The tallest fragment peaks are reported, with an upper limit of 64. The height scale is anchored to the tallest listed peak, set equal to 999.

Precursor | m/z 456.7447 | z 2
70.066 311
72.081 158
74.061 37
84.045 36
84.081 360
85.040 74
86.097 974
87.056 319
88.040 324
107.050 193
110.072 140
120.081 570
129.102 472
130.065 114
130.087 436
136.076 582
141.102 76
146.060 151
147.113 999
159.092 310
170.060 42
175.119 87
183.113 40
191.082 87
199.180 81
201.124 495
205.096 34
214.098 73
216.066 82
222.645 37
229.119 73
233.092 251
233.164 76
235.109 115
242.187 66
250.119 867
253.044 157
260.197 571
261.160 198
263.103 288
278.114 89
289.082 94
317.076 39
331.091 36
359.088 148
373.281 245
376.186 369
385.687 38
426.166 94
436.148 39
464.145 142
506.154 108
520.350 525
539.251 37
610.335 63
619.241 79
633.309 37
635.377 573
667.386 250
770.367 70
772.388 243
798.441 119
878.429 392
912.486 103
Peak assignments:
y1 +K: 147.113
y2 +I: 260.197
y3 +L: 373.281
y4 +F: 520.350
y5 +D: 635.377
y6 +Y: 798.441
b2 +NY: 278.114
y1-H2O: 129.102
y1-NH3: 130.087
y2-H2O: 242.187
a1: 87.056
a2: 250.119
prec: 912.486
int. FL-CO: 233.164
int. DF-CO: 235.109
int. FL: 261.160
int. DF: 263.103
int. DFL: 376.186
int. YDF: 426.166
int. YDFL: 539.251
immonium K-NH3: 84.081
immonium L/I: 86.097
immonium D: 88.040
immonium F: 120.081
immonium Y: 136.076
Assignment: NYDFLIK
Confidence: 0.99
Could also be: none
PTMs: none
Molecular formula: C44H65N9O12
Calculated mass: 911.4753 Da
Share of listed intensity explained: 66%
Source protein: SEC4 protein (SMACR_00950, A0A8S8ZVV7)
Location: 6-12
Taxon: Sordaria macrospora
Measured neutral mass: 911.475 Da
Residues the ladder does not order: none

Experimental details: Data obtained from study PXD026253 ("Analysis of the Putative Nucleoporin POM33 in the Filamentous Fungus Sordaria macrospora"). Derived from Sordaria macrospora. The digesting enzyme was trypsin. Instrument: Q Exactive HF. Fragment peaks have been charge-reduced to 1+ wherever their charge could be determined.